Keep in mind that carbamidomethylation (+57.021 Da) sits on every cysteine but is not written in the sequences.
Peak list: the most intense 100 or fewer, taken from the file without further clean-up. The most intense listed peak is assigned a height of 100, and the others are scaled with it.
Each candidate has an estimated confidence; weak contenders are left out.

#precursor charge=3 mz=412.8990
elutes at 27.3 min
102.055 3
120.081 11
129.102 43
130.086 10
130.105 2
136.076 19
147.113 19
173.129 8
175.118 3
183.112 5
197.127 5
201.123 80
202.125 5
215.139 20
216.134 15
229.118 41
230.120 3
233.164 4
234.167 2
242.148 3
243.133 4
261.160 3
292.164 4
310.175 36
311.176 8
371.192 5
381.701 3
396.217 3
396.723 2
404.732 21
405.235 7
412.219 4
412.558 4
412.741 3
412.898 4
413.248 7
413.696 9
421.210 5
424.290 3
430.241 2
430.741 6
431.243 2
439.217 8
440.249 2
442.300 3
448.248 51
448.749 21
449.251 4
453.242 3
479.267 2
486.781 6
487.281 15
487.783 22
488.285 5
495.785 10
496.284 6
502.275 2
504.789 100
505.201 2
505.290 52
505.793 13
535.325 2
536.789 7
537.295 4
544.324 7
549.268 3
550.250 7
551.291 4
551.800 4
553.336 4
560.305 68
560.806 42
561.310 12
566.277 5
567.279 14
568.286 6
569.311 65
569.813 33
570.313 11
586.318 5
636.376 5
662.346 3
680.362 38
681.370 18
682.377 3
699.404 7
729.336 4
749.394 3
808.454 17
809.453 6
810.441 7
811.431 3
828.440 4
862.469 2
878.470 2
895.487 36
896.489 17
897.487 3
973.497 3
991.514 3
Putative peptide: VELSKLQEYK
ID confidence: 0.99
Modified residues: none; Chemical formula: C56H93N13O18; Precursor error: -0.8 ppm; Cleavages seen: 9 of 9; Observed mass: 1235.675 Da; Order not shown by the fragments: none
Fragment ions: y8 2+ at 504.789, a2 at 201.123, y9-H2O 2+ at 560.305, y9 2+ at 569.311, y8 2+ isotope at 505.290, y7 2+ at 448.248, y1-H2O at 129.102, y9-H2O 2+ isotope at 560.806, b2 at 229.118, y5 at 680.362, y2 at 310.175, y7 at 895.487, y9 2+ isotope at 569.813, y6 2+ at 404.732, y7 2+ isotope at 448.749, internal EL-CO at 215.139, imm(Y) at 136.076, y1 at 147.113, y5 isotope at 681.370, y7 isotope at 896.489, y6 at 808.454, internal SK at 216.134, y4 at 567.279, y8 2+ 2nd isotope at 505.793, y9-H2O 2+ 2nd isotope at 561.310, y9 2+ 2nd isotope at 570.313, y1-NH3 at 130.086, y8-H2O 2+ at 495.785, y3 at 439.217, y2 isotope at 311.176, b9-H2O 2+ at 536.789, y6 2+ isotope at 405.235, y4-NH3 at 550.250, y4 isotope at 568.286, y6 isotope at 809.453, y8-H2O 2+ isotope at 496.284, a2 isotope at 202.125, y3-H2O at 421.210, internal LQE at 371.192, b9-H2O 2+ isotope at 537.295, internal EL at 243.133, y7 2+ 2nd isotope at 449.251, y2-H2O at 292.164, precursor 3+ at 412.898, y7 2nd isotope at 897.487, internal LSKL at 442.300, y4-H2O at 549.268, y5 2nd isotope at 682.377, y5-H2O at 662.346, imm(E) at 102.055, internal LQ at 242.148, b2 isotope at 230.120, y6-NH3 2+ at 396.217, y6-NH3 2+ isotope at 396.723, y1-H2O isotope at 130.105

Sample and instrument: Experimental condition: run type: standard. Fragmentation by HCD. These are synthetic peptides, not a digest.